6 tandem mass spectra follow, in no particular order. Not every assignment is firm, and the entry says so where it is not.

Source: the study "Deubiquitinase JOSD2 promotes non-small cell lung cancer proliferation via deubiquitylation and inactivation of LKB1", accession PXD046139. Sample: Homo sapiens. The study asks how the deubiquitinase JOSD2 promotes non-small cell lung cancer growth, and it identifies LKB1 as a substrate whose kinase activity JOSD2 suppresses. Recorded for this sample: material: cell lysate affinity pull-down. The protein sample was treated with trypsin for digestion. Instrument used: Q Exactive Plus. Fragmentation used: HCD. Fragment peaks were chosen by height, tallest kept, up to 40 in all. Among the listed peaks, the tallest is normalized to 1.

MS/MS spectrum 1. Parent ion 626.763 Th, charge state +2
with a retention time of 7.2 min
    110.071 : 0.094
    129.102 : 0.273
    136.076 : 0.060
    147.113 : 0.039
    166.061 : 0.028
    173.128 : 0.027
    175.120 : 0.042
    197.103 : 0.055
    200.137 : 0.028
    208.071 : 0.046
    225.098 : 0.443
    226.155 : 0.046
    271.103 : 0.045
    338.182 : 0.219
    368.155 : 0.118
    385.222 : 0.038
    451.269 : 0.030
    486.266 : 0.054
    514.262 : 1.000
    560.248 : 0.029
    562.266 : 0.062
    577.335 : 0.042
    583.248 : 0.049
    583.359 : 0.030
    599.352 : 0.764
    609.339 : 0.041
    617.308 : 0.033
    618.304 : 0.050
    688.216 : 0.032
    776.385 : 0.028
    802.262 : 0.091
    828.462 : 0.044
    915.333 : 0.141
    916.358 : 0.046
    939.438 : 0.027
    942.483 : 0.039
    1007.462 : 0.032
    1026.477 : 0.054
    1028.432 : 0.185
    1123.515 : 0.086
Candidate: SHLLNC(cam)C(cam)PHD
Probability correct: 99%
Could also be: none
Modified residues: carbamidomethylation on C6 and carbamidomethylation on C7; Theoretical neutral mass: 1251.5125 Da; Peptide ends: one end was not made by the enzyme
Marked peaks:
    110.071 : 0.094 <Imm-H>
    129.102 : 0.273 <?>
    136.076 : 0.060 <?>
    147.113 : 0.039 <?>
    166.061 : 0.028 <?>
    173.128 : 0.027 <?>
    175.120 : 0.042 <?>
    197.103 : 0.055 <a2>
    200.137 : 0.028 <?>
    208.071 : 0.046 <?>
    225.098 : 0.443 <b2>
    226.155 : 0.046 <?>
    271.103 : 0.045 <y2>
    338.182 : 0.219 <b3>
    368.155 : 0.118 <y3>
    385.222 : 0.038 <?>
    451.269 : 0.030 <b4>
    486.266 : 0.054 <?>
    514.262 : 1.000 <?>
    560.248 : 0.029 <b9 2+>
    562.266 : 0.062 <?>
    577.335 : 0.042 <?>
    583.248 : 0.049 <y9 2+>
    583.359 : 0.030 <?>
    599.352 : 0.764 <?>
    609.339 : 0.041 <?>
    617.308 : 0.033 <?>
    618.304 : 0.050 <?>
    688.216 : 0.032 <y5>
    776.385 : 0.028 <?>
    802.262 : 0.091 <y6>
    828.462 : 0.044 <?>
    915.333 : 0.141 <y7>
    916.358 : 0.046 <?>
    939.438 : 0.027 <?>
    942.483 : 0.039 <?>
    1007.462 : 0.032 <?>
    1026.477 : 0.054 <?>
    1028.432 : 0.185 <y8>
    1123.515 : 0.086 <?>

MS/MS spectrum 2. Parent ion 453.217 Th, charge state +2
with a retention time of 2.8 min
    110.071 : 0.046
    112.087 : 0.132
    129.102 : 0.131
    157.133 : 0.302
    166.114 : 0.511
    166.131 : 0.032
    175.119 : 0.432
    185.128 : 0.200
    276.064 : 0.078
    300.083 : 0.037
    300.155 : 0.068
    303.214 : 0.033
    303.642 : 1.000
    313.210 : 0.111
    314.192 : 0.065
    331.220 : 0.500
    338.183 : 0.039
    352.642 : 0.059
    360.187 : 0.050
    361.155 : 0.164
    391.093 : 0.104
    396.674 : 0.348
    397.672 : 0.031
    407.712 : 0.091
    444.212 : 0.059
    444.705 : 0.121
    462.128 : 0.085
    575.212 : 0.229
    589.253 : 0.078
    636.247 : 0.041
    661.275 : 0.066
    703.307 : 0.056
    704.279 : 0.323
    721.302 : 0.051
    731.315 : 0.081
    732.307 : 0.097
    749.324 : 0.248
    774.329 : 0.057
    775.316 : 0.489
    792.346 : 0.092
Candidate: IADC(cam)DRR
Probability correct: 98%
Could also be: none
Modified residues: carbamidomethylation on C4; Theoretical neutral mass: 904.4185 Da; Peptide ends: one end was not made by the enzyme
Marked peaks:
    110.071 : 0.046 <?>
    112.087 : 0.132 <Imm-R-NH3>
    129.102 : 0.131 <?>
    157.133 : 0.302 <a2>
    166.114 : 0.511 <?>
    166.131 : 0.032 <?>
    175.119 : 0.432 <y1>
    185.128 : 0.200 <b2>
    276.064 : 0.078 <internal-DC(cam)>
    300.083 : 0.037 <?>
    300.155 : 0.068 <b3>
    303.214 : 0.033 <?>
    303.642 : 1.000 <y4 2+>
    313.210 : 0.111 <y2-H2O>
    314.192 : 0.065 <y2-NH3>
    331.220 : 0.500 <y2>
    338.183 : 0.039 <?>
    352.642 : 0.059 <y5-NH3 2+>
    360.187 : 0.050 <?>
    361.155 : 0.164 <y5 2+>
    391.093 : 0.104 <internal-DC(cam)D>
    396.674 : 0.348 <y6 2+>
    397.672 : 0.031 <?>
    407.712 : 0.091 <?>
    444.212 : 0.059 <prec-H2O 2+>
    444.705 : 0.121 <prec-NH3 2+>
    462.128 : 0.085 <internal-ADC(cam)D>
    575.212 : 0.229 <b5>
    589.253 : 0.078 <y4-NH3>
    636.247 : 0.041 <?>
    661.275 : 0.066 <?>
    703.307 : 0.056 <?>
    704.279 : 0.323 <y5-NH3>
    721.302 : 0.051 <y5>
    731.315 : 0.081 <b6>
    732.307 : 0.097 <?>
    749.324 : 0.248 <?>
    774.329 : 0.057 <y6-H2O>
    775.316 : 0.489 <y6-NH3>
    792.346 : 0.092 <y6>

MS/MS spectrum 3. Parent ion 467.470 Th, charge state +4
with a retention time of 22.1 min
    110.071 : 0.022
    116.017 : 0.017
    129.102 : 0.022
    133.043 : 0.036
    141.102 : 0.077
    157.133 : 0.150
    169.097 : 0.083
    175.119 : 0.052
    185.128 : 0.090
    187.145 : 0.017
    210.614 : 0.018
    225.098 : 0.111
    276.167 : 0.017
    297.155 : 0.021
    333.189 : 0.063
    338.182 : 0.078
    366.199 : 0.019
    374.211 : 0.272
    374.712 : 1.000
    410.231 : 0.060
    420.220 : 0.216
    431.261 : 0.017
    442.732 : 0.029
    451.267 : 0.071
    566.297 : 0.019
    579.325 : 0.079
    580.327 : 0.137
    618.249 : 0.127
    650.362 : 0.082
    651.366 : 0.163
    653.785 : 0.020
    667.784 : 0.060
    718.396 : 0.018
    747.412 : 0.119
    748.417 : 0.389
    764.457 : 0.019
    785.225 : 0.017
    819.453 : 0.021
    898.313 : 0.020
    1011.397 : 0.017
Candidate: SHLLN(deam)C(cam)C(cam)PHDVLSGTR
Probability correct: 99%
Could also be: none
Modified residues: deamidation on N5, carbamidomethylation on C6 and carbamidomethylation on C7; Theoretical neutral mass: 1865.8513 Da
Marked peaks:
    110.071 : 0.022 <Imm-H>
    116.017 : 0.017 <?>
    129.102 : 0.022 <?>
    133.043 : 0.036 <Imm-C(cam)>
    141.102 : 0.077 <?>
    157.133 : 0.150 <?>
    169.097 : 0.083 <?>
    175.119 : 0.052 <y1>
    185.128 : 0.090 <?>
    187.145 : 0.017 <?>
    210.614 : 0.018 <y4 2+>
    225.098 : 0.111 <b2>
    276.167 : 0.017 <y2>
    297.155 : 0.021 <?>
    333.189 : 0.063 <y3>
    338.182 : 0.078 <b3>
    366.199 : 0.019 <?>
    374.211 : 0.272 <?>
    374.712 : 1.000 <?>
    410.231 : 0.060 <?>
    420.220 : 0.216 <y4>
    431.261 : 0.017 <?>
    442.732 : 0.029 <y8 2+>
    451.267 : 0.071 <b4>
    566.297 : 0.019 <b5>
    579.325 : 0.079 <?>
    580.327 : 0.137 <?>
    618.249 : 0.127 <b10 2+>
    650.362 : 0.082 <?>
    651.366 : 0.163 <?>
    653.785 : 0.020 <?>
    667.784 : 0.060 <b11 2+>
    718.396 : 0.018 <?>
    747.412 : 0.119 <?>
    748.417 : 0.389 <?>
    764.457 : 0.019 <?>
    785.225 : 0.017 <?>
    819.453 : 0.021 <?>
    898.313 : 0.020 <?>
    1011.397 : 0.017 <?>

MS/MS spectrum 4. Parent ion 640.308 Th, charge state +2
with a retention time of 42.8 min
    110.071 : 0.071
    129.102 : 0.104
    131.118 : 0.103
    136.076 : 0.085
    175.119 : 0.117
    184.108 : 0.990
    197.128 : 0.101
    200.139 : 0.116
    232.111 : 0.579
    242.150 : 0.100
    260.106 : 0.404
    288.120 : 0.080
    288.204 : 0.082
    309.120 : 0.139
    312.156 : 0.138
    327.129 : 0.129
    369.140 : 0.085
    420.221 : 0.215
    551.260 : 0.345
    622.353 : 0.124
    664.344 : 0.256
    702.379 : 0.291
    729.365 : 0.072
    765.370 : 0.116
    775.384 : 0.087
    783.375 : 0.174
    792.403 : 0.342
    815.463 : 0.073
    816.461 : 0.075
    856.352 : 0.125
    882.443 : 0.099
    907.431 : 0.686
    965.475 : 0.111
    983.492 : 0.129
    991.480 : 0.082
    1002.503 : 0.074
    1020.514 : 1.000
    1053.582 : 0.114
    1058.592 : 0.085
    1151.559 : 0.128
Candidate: (cam)-AMLDQLMGTSR
Probability correct: 55%
Could also be: AM(cam)LDQLMGTSR 30%; something unlisted 15%
The peaks do not settle the modification site.
Marked peaks (top candidate):
    110.071 : 0.071 <?>
    129.102 : 0.104 <?>
    131.118 : 0.103 <?>
    136.076 : 0.085 <?>
    175.119 : 0.117 <y1>
    184.108 : 0.990 <?>
    197.128 : 0.101 <?>
    200.139 : 0.116 <?>
    232.111 : 0.579 <a2>
    242.150 : 0.100 <internal-QL>
    260.106 : 0.404 <b2>
    288.120 : 0.080 <?>
    288.204 : 0.082 <?>
    309.120 : 0.139 <?>
    312.156 : 0.138 <?>
    327.129 : 0.129 <?>
    369.140 : 0.085 <?>
    420.221 : 0.215 <y4>
    551.260 : 0.345 <y5>
    622.353 : 0.124 <?>
    664.344 : 0.256 <y6>
    702.379 : 0.291 <?>
    729.365 : 0.072 <b6>
    765.370 : 0.116 <?>
    775.384 : 0.087 <y7-NH3>
    783.375 : 0.174 <?>
    792.403 : 0.342 <y7>
    815.463 : 0.073 <?>
    816.461 : 0.075 <?>
    856.352 : 0.125 <?>
    882.443 : 0.099 <?>
    907.431 : 0.686 <y8>
    965.475 : 0.111 <?>
    983.492 : 0.129 <?>
    991.480 : 0.082 <?>
    1002.503 : 0.074 <y9-H2O>
    1020.514 : 1.000 <y9>
    1053.582 : 0.114 <?>
    1058.592 : 0.085 <?>
    1151.559 : 0.128 <y10>

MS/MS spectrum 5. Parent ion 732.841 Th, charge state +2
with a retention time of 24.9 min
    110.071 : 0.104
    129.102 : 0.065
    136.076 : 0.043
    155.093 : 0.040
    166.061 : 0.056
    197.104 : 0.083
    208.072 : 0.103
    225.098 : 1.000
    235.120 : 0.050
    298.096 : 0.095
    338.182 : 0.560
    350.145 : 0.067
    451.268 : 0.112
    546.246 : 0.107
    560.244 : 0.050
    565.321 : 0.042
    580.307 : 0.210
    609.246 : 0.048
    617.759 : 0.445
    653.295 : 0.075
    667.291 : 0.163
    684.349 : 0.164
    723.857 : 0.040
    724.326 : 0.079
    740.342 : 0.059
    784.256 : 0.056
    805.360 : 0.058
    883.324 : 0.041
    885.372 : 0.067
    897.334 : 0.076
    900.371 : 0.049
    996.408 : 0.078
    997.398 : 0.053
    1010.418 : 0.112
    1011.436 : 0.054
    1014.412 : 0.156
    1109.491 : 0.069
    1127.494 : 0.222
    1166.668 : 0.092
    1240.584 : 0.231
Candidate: SHLLNC(cam)C(cam)PHDVL
Probability correct: 99%
Could also be: none
Modified residues: carbamidomethylation on C6 and carbamidomethylation on C7; Theoretical neutral mass: 1463.6650 Da; Peptide ends: one end was not made by the enzyme
Marked peaks:
    110.071 : 0.104 <Imm-H>
    129.102 : 0.065 <?>
    136.076 : 0.043 <?>
    155.093 : 0.040 <?>
    166.061 : 0.056 <?>
    197.104 : 0.083 <a2>
    208.072 : 0.103 <?>
    225.098 : 1.000 <b2>
    235.120 : 0.050 <internal-PH>
    298.096 : 0.095 <?>
    338.182 : 0.560 <b3>
    350.145 : 0.067 <internal-PHD>
    451.268 : 0.112 <b4>
    546.246 : 0.107 <?>
    560.244 : 0.050 <b9 2+>
    565.321 : 0.042 <?>
    580.307 : 0.210 <y5>
    609.246 : 0.048 <b10-NH3 2+>
    617.759 : 0.445 <b10 2+>
    653.295 : 0.075 <?>
    667.291 : 0.163 <b11 2+>
    684.349 : 0.164 <?>
    723.857 : 0.040 <?>
    724.326 : 0.079 <prec-NH3 2+>
    740.342 : 0.059 <y6>
    784.256 : 0.056 <?>
    805.360 : 0.058 <?>
    883.324 : 0.041 <?>
    885.372 : 0.067 <b7>
    897.334 : 0.076 <?>
    900.371 : 0.049 <y7>
    996.408 : 0.078 <y8-H2O>
    997.398 : 0.053 <y8-NH3>
    1010.418 : 0.112 <?>
    1011.436 : 0.054 <?>
    1014.412 : 0.156 <y8>
    1109.491 : 0.069 <y9-H2O>
    1127.494 : 0.222 <y9>
    1166.668 : 0.092 <?>
    1240.584 : 0.231 <y10>

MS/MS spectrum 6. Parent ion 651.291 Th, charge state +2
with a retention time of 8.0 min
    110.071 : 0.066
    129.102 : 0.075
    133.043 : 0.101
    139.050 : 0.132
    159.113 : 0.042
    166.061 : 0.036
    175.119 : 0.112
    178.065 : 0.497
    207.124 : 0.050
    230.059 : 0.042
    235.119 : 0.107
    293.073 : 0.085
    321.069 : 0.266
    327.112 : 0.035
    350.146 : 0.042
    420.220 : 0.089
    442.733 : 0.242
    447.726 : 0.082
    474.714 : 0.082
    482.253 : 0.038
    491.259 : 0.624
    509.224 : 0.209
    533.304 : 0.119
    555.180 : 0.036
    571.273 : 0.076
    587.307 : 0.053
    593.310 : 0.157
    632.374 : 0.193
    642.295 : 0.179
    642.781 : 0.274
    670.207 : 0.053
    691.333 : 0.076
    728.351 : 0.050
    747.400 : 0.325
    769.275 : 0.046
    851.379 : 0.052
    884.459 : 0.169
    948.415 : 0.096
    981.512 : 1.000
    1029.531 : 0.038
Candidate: C(cam)C(cam)PHDVLSGTR
Probability correct: 99%
Could also be: none
Modified residues: carbamidomethylation on C1 and carbamidomethylation on C2; Theoretical neutral mass: 1300.5652 Da; Peptide ends: one end was not made by the enzyme
Marked peaks:
    110.071 : 0.066 <Imm-H>
    129.102 : 0.075 <?>
    133.043 : 0.101 <a1>
    139.050 : 0.132 <?>
    159.113 : 0.042 <?>
    166.061 : 0.036 <?>
    175.119 : 0.112 <y1>
    178.065 : 0.497 <?>
    207.124 : 0.050 <internal-PH-CO>
    230.059 : 0.042 <?>
    235.119 : 0.107 <internal-PH>
    293.073 : 0.085 <a2>
    321.069 : 0.266 <b2>
    327.112 : 0.035 <?>
    350.146 : 0.042 <internal-PHD>
    420.220 : 0.089 <y4>
    442.733 : 0.242 <y8 2+>
    447.726 : 0.082 <?>
    474.714 : 0.082 <?>
    482.253 : 0.038 <y9-H2O 2+>
    491.259 : 0.624 <y9 2+>
    509.224 : 0.209 <?>
    533.304 : 0.119 <y5>
    555.180 : 0.036 <b4>
    571.273 : 0.076 <y10 2+>
    587.307 : 0.053 <?>
    593.310 : 0.157 <?>
    632.374 : 0.193 <y6>
    642.295 : 0.179 <?>
    642.781 : 0.274 <prec-NH3 2+>
    670.207 : 0.053 <b5>
    691.333 : 0.076 <?>
    728.351 : 0.050 <?>
    747.400 : 0.325 <y7>
    769.275 : 0.046 <b6>
    851.379 : 0.052 <?>
    884.459 : 0.169 <y8>
    948.415 : 0.096 <?>
    981.512 : 1.000 <y9>
    1029.531 : 0.038 <?>